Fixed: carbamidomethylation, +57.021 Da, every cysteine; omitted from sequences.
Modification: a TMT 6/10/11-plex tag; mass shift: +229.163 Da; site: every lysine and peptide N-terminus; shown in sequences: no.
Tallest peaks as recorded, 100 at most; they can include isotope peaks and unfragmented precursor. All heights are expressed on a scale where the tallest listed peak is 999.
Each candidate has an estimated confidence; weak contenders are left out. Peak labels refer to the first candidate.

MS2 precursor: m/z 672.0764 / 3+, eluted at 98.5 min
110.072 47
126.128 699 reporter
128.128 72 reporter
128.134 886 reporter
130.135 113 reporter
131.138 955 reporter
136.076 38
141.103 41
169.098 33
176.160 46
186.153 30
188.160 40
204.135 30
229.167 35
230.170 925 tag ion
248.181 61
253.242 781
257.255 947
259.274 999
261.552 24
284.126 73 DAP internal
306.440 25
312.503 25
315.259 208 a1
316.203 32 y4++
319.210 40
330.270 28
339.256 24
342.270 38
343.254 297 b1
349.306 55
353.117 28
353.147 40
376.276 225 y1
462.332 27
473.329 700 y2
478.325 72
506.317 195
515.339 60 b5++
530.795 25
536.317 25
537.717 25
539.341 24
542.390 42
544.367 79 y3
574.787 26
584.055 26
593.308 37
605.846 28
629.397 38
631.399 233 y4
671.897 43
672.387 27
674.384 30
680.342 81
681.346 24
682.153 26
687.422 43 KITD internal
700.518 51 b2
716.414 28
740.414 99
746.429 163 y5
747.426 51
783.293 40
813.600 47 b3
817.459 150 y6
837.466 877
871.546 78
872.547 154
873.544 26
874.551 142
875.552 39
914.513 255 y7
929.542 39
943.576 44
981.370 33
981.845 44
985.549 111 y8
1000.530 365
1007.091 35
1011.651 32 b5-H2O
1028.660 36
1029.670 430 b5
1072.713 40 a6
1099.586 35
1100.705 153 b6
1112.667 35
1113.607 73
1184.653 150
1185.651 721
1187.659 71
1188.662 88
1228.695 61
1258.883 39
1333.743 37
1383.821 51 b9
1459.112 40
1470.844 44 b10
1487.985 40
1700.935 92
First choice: LKITDAPADSAPK [almost certain, 99%]
Bond coverage: 11 of 12; Protein's organism: Mytilus galloprovincialis; Observed mass: 2013.207 Da; Order not fixed by the main ion series: T4-D5
Looks chimeric with: IYPGSGYK, 2+, precursor 671.89. Ions: b2 506.32, y2 539.34, y5 740.41, b5 747.43, y6 837.47, y7 1000.53

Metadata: The sample analysed here came from Mytilus galloprovincialis. Conditions of this sample: run type: fraction series; material: gills; mixed conditions: control, solvent control (acetone) and TDCPP 10 µg/L at 7 and 28 days; extract: high pH reversed-phase peptide fraction; fraction: fraction 6. Digestion: trypsin. Acquisition was done on LTQ Orbitrap Elite.